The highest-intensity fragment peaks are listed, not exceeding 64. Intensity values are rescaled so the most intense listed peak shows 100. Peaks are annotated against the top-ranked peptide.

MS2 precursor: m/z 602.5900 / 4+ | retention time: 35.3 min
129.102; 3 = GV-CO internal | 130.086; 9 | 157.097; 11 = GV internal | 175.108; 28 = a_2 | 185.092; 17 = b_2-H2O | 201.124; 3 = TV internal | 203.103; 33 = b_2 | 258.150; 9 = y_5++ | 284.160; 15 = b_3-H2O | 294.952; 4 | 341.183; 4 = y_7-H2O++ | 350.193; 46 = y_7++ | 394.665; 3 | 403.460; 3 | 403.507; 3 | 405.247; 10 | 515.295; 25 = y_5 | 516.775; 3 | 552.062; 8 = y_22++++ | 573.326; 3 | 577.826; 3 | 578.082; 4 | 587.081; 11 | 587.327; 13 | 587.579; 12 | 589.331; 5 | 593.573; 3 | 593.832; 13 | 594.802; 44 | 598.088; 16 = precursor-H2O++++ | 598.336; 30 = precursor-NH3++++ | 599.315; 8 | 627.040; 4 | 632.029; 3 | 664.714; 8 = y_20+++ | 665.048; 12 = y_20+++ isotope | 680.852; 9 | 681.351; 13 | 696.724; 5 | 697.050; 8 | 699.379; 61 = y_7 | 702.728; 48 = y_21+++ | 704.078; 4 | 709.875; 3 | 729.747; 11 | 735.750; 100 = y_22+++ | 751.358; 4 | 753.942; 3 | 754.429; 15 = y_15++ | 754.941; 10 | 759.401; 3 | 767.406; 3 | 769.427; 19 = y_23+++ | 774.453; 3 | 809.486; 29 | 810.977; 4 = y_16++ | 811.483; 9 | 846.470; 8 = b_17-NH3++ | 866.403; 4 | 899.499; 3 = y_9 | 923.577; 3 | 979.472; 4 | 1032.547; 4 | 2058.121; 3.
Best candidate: TTVNNGTVLPKKPTGSLPSPSGVR
ID confidence: 90%
Intensity explained: 64%
Protein match: Echinoderm microtubule-associated protein-like 1 (EML1, O00423)
Location: 95-118
Species: Homo sapiens
Precursor neutral mass: 2406.331 Da
Stretches of unproven order: N5-V8, P10-G15, S16-L17, P18-S19, P20-R24

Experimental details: Species of origin: Homo sapiens. The sample was digested using trypsin. Fragmentation used: HCD.